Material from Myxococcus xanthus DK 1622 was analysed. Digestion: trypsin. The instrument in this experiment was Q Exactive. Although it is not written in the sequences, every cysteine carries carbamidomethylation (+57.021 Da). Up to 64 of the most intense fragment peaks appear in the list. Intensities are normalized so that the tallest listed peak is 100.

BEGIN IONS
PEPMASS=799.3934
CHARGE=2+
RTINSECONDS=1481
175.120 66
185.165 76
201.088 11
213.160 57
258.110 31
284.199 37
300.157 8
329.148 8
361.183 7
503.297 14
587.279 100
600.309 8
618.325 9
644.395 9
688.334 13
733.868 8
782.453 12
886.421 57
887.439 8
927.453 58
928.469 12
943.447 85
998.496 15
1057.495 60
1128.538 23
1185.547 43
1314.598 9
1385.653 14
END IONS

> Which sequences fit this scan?
LVAEGANGPTTPEADR - 0.99

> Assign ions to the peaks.
m/z 587.279: y5+
m/z 943.447: y9+
m/z 185.165: a2+
m/z 175.120: y1+
m/z 1057.495: y10+
m/z 886.421: y8+
m/z 213.160: b2+
m/z 1185.547: y12+
m/z 284.199: b3+
m/z 258.110: int(AEG)
m/z 1128.538: y11+
m/z 1385.653: y14+
m/z 688.334: y6+
m/z 201.088: int(AE)
m/z 1314.598: y13+
m/z 329.148: int(AEGA)
m/z 300.157: int(VAE)
m/z 361.183: y3+